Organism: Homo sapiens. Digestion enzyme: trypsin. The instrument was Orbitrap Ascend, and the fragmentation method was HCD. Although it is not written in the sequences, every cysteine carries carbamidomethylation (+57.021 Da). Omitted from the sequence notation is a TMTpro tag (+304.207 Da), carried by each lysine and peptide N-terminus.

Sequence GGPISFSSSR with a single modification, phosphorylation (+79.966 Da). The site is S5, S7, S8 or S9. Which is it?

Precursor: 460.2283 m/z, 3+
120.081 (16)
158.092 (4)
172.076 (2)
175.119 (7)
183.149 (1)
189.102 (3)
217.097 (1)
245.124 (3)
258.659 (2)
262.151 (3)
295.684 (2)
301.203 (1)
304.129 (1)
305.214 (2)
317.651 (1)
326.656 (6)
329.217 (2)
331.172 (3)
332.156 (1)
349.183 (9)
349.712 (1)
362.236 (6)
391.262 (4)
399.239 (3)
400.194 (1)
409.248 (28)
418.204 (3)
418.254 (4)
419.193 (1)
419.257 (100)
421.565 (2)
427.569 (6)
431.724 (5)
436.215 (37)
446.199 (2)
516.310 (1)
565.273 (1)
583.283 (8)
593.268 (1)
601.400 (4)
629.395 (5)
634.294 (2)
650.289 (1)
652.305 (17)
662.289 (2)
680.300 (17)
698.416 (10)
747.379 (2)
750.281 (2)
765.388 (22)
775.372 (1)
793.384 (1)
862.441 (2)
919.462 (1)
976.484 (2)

S5 fits y4 at 436.215 and y5 at 583.283; the alternative, S7, fails to. Ion(s) y3 at 349.183, y4 at 436.215 and y5 at 583.283: match for S5, no match for S8. S5 accounts for y3 at 349.183, y4 at 436.215 and y5 at 583.283, which S9 cannot do. It is on S5, making the peptide GGPIS(ph)FSSSR.

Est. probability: 99%
Fragment matches:
120.081	immonium F
158.092	y1-NH3
175.119	y1
245.124	y2-NH3
262.151	y2
305.214	cleaved tag
326.656	y6-H3PO4^2+
331.172	y3-H2O
332.156	y3-NH3
349.183	y3
362.236	b1
391.262	a2
418.204	y4-H2O
419.193	y4-NH3
419.257	b2
427.569	p-H3PO4^3+
431.724	y8-H3PO4^2+
436.215	y4
516.310	b3
565.273	y5-H2O
583.283	y5
601.400	a4
629.395	b4
652.305	y6-H3PO4
698.416	b5-H3PO4
750.281	y6
765.388	y7-H3PO4
862.441	y8-H3PO4
919.462	y9-H3PO4